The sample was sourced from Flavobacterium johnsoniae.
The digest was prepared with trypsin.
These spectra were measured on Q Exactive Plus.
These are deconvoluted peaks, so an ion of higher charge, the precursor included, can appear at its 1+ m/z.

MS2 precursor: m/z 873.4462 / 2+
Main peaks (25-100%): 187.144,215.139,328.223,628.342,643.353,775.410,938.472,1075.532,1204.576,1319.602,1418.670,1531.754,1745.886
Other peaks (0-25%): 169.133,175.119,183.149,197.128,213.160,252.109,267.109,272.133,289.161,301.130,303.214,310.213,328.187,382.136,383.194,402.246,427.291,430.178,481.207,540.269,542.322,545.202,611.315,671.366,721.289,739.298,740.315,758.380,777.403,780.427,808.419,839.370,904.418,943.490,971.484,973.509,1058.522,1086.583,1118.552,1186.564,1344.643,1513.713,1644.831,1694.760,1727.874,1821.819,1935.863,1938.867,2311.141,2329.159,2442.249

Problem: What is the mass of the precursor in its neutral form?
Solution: Computed: 1744.878 Da. Method: (m/z − 1.00728) × 2.

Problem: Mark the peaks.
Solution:
175.119: y(1) +R
289.161: y(2) +N
402.246: y(3) +I
628.342: y(5) +PE
775.410: y(6) +F
938.472: y(7) +Y
1075.532: y(8) +H
1204.576: y(9) +E
1319.602: y(10) +D
1418.670: y(11) +V
1531.754: y(12) +I
1644.831: y(13) +I
215.139: b(2) +TI
328.223: b(3) +I
427.291: b(4) +V
542.322: b(5) +D
671.366: b(6) +E
808.419: b(7) +H
971.484: b(8) +Y
1118.552: b(9) +F
1344.643: b(11) +PE
272.133: y(2)-NH3
611.315: y(5)-NH3
758.380: y(6)-NH3
1186.564: y(9)-H2O
197.128: b(2)-H2O
310.213: b(3)-H2O
187.144: a(2)
780.427: a(7)
943.490: a(8)
1745.886: p
213.160: internal IV
267.109: internal EH
301.130: internal HY
328.187: internal IVD
382.136: internal DEH
481.207: internal VDEH
545.202: internal DEHY

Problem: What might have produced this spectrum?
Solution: TIIVDEHYFPEINR, near certain, 99%